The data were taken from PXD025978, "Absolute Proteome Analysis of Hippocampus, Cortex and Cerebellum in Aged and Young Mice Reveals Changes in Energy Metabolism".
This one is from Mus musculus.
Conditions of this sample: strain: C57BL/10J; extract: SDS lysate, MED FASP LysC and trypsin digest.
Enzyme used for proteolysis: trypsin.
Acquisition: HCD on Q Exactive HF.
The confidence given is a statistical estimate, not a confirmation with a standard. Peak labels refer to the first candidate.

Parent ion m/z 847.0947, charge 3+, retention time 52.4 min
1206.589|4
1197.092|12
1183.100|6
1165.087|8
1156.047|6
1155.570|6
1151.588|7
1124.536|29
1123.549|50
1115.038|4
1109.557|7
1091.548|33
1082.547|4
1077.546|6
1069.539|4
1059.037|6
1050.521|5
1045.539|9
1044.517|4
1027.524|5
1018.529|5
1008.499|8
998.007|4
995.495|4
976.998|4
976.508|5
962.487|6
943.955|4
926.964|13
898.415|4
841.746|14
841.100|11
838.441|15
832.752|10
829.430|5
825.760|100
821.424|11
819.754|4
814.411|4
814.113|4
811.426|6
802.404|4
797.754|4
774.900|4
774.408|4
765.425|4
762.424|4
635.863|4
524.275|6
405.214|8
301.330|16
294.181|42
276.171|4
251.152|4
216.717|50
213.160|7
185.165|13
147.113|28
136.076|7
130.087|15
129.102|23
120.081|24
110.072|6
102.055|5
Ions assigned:
147.113: y1
294.181: y2
524.275: y4
898.415: y7
213.160: b2
821.424: b14 2+
926.964: b16 2+
1008.499: b17 2+
1059.037: b18 2+
1123.549: b19 2+
1197.092: b20 2+
129.102: y1-H2O
130.087: y1-NH3
276.171: y2-H2O
405.214: y3-H2O
1050.521: b18-NH3 2+
1115.038: b19-NH3 2+
185.165: a2
825.760: precursor-CH4SO 3+
841.100: precursor-H2O 3+
102.055: immonium E
120.081: immonium F
136.076: immonium Y
Leading candidate: VLGTPTREQIREM(+15.99)NPNYTEFK (0.90)
Chemical formula: C110H175N31O36S; Precursor error: +3.4 ppm; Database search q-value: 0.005